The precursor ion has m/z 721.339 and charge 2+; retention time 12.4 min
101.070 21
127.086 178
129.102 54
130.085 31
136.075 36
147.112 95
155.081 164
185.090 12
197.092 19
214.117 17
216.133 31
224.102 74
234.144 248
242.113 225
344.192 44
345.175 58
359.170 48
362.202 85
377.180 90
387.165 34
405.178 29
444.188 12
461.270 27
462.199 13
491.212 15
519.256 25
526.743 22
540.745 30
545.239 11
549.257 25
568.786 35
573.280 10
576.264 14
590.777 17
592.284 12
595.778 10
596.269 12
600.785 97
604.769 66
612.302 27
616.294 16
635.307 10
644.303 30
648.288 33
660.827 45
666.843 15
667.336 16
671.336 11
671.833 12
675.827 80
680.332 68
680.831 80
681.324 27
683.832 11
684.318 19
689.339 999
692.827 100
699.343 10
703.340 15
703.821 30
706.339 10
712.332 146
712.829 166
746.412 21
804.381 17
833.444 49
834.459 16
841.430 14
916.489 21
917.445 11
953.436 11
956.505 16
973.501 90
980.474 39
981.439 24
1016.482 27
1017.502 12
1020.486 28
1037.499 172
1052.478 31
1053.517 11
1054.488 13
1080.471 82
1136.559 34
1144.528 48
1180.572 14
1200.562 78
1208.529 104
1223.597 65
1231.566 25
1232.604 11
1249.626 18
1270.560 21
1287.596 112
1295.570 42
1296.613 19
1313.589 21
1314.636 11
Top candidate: GPSYGM[+15.9949]SREVQSK (prob. 99%)
Modified residues: oxidation on M6
Calculated mass: 1440.6667 Da
Precursor neutral mass: 1440.663 Da
Stretches of unproven order: R8-E9
Fragment ions: 147.112 (y1), 234.144 (y2), 362.202 (y3), 461.270 (y4), 746.412 (y6), 833.444 (y7), 980.474 (y8), 1037.499 (y9), 519.256 (y9(2+)), 1200.562 (y10), 600.785 (y10(2+)), 1287.596 (y11), 644.303 (y11(2+)), 692.827 (y12(2+)), 155.081 (b2), 242.113 (b3), 405.178 (b4), 462.199 (b5), 491.212 (b9(2+)), 1080.471 (b10), 540.745 (b10(2+)), 1208.529 (b11), 604.769 (b11(2+)), 1295.570 (b12), 648.288 (b12(2+)), 129.102 (y1-18), 130.085 (y1-17), 216.133 (y2-18), 344.192 (y3-18), 345.175 (y3-17), 573.280 (y5-17), 973.501 (y9-64), 1136.559 (y10-64), 568.786 (y10-64(2+)), 1223.597 (y11-64), 1270.560 (y11-17), 612.302 (y11-64(2+)), 660.827 (y12-64(2+)), 684.318 (y12-17(2+)), 224.102 (b3-18), 387.165 (b4-18), 444.188 (b5-18), 1016.482 (b10-64), 1144.528 (b11-64), 1231.566 (b12-64), 127.086 (a2), 214.117 (a3), 377.180 (a4), 1052.478 (a10), 689.339 (parent-64(2+)), 712.332 (parent-18(2+)), 712.829 (parent-17(2+)), 185.090 (int. PS), 101.070 (imm. Q), 136.075 (imm. Y)

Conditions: The sample was prepared from Homo sapiens. enzyme=trypsin. Fragmentation method: HCD.